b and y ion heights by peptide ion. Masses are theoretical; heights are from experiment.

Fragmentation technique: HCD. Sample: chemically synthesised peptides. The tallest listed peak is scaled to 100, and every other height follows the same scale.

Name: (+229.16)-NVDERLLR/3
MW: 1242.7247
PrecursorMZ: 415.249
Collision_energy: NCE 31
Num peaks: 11
175.119 7 y1
279.198 9 y4 2+
288.203 3 y2
343.719 100 y5 2+
344.213 36 b1
401.287 5 y3
422.230 3 b5 2+
443.282 4 b2
478.772 1 b6 2+
535.314 2 b7 2+
558.308 36 b3

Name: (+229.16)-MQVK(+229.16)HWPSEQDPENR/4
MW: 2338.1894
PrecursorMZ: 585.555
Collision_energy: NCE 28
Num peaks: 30
175.119 12 y1
258.132 7 y4 2+
289.162 14 y2
361.211 4 b1
361.556 17 b5 3+
418.204 3 y3
423.583 11 b6 3+
455.934 10 b7 3+
473.301 47 b4 2+
484.944 4 b8 3+
489.269 6 b2
515.257 77 y4
527.959 3 b9 3+
536.239 9 y9 2+
541.831 100 b5 2+
570.645 3 b10 3+
588.338 4 b3
608.987 10 b11 3+
630.284 6 y5
634.871 26 b6 2+
683.397 2 b7 2+
684.352 2 b13 3+
758.343 8 y6
791.434 5 b9 2+
855.464 1 b10 2+
887.385 7 y7
912.977 3 b11 2+
945.596 3 b4
974.417 16 y8
1071.470 27 y9

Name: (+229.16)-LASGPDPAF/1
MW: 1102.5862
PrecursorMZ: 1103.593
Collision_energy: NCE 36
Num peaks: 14
166.086 1 y1
237.123 4 y2
334.176 28 y3
343.254 100 b1
414.291 83 b2
449.203 2 y4
501.323 63 b3
546.256 2 y5
558.345 46 b4
603.277 2 y6
655.398 4 b5
770.425 95 b6
867.477 3 b7
938.514 3 b8

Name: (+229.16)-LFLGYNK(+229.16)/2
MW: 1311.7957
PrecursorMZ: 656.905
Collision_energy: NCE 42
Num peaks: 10
343.254 100 b1
376.276 40 y1
490.319 85 y2
603.407 18 b3
653.382 10 y3
660.428 21 b4
710.403 24 y4
823.488 13 y5
937.534 3 b6
970.556 9 y6

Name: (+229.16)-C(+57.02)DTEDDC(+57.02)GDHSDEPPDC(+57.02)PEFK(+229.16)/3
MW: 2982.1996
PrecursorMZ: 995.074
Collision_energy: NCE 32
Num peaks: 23
376.276 12 y1
390.201 5 b1
505.228 10 b2
523.344 11 y2
561.279 9 y7 2+
609.805 100 y8 2+
717.759 31 b10 2+
735.318 6 b4
749.440 31 y4
761.275 23 b11 2+
818.788 62 b12 2+
843.885 5 y12 2+
850.345 12 b5
883.309 84 b13 2+
909.470 23 y5
931.836 17 b14 2+
965.372 23 b6
1024.497 8 y6
1037.876 16 b16 2+
1117.891 6 b17 2+
1121.550 19 y7
1218.603 44 y8
1297.451 18 b9

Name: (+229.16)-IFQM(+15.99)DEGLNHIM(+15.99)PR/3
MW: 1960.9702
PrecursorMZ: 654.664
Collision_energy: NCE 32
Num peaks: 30
175.119 16 y1
272.172 62 y2
335.179 52 y5 2+
343.254 47 b1
392.200 37 y6 2+
419.207 57 y3
448.742 12 y7 2+
477.253 42 y8 2+
490.323 60 b2
532.291 79 y4
541.774 42 y9 2+
599.288 9 y10 2+
618.381 100 b3
669.350 57 y5
672.805 2 y11 2+
715.850 33 b10 2+
765.417 23 b4
772.392 11 b11 2+
783.393 71 y6
810.369 5 y13 2+
845.910 12 b12 2+
880.444 48 b5
896.477 10 y7
953.499 29 y8
1009.486 22 b6
1066.508 53 b7
1082.541 6 y9
1179.592 16 b8
1197.568 9 y10
1293.635 23 b9